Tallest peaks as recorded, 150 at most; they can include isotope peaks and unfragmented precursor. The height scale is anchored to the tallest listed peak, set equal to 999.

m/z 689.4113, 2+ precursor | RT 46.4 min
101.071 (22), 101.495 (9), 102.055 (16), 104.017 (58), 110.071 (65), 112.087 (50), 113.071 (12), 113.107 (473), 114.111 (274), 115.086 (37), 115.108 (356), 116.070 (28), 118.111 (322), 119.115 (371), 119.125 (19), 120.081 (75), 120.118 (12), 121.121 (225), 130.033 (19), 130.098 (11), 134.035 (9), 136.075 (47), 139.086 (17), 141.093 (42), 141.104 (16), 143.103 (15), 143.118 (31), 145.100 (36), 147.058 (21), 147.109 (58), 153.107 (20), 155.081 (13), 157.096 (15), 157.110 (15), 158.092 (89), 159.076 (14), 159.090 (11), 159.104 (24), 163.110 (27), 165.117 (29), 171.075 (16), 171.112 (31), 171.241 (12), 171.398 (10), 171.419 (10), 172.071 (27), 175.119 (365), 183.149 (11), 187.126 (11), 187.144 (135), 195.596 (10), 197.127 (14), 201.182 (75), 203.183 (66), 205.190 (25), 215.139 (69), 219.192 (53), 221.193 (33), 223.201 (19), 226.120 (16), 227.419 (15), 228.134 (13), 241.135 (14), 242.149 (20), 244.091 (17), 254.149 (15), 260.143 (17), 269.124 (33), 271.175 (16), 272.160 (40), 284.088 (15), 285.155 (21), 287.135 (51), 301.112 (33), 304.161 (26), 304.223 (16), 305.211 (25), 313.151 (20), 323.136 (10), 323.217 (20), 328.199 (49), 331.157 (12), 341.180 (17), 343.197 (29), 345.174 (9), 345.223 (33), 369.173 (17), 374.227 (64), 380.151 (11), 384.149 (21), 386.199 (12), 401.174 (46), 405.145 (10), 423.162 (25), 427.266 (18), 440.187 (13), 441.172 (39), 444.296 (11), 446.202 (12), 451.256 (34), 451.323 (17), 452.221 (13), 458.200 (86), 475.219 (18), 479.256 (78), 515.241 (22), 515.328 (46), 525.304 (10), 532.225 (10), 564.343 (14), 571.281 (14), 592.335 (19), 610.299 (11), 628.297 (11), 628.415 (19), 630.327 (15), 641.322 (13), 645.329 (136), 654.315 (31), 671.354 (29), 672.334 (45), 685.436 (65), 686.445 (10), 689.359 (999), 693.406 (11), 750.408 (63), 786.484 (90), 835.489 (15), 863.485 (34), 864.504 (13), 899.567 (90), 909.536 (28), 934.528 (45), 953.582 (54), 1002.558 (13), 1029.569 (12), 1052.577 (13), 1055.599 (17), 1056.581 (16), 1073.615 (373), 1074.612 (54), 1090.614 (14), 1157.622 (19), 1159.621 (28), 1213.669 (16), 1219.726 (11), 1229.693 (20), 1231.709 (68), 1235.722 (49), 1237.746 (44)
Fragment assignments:
| m/z | ion |
|---|---|
| 175.12 | y1 |
| 345.22 | y3 |
| 444.30 | y4 |
| 515.33 | y5 |
| 628.42 | y6 |
| 685.44 | y7 |
| 786.48 | y8 |
| 899.57 | y9 |
| 479.26 | b1 |
| 592.34 | b2 |
| 750.41 | b4 |
| 863.49 | b5 |
| 934.53 | b6 |
| 1090.61 | b8 |
| 157.11 | y1-H2O |
| 158.09 | y1-NH3 |
| 271.18 | y2-NH3 |
| 328.20 | y3-NH3 |
| 427.27 | y4-NH3 |
| 451.26 | a1 |
| 564.34 | a2 |
| 228.13 | internal-AVG |
| 242.15 | internal-GLA |
| 254.15 | internal-LTG-H2O |
| 272.16 | internal-LTG |
| 343.20 | internal-TGLA |
| 112.09 | imm. R-NH3 |
| 305.21 | cleaved tag |
| 113.11 | reporter ion |
| 114.11 | reporter ion |
| 115.11 | reporter ion |
| 118.11 | reporter ion |
| 119.12 | reporter ion |
| 120.12 | reporter ion |
| 121.12 | reporter ion |
| 686.45 | y7 isotope |
Candidates:
1. [iTRAQ8plex]-C[Propionamide]LTGLAVGLR (0.90)
Mods: an iTRAQ 8-plex tag on the N-terminus and propionamide on C1
Monoisotopic mass: 1376.8117 Da
Bonds covered: 9 of 9
Order taken from the database: none

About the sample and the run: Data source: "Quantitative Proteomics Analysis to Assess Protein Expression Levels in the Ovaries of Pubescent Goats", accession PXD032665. The sample derives from Capra hircus. Conditions of this sample: strain: Anhui white goat; material: ovary; itraq mix: prepubertal and pubertal ovaries. Proteins were digested with trypsin. Tandem mass spectra were obtained on Q Exactive HF.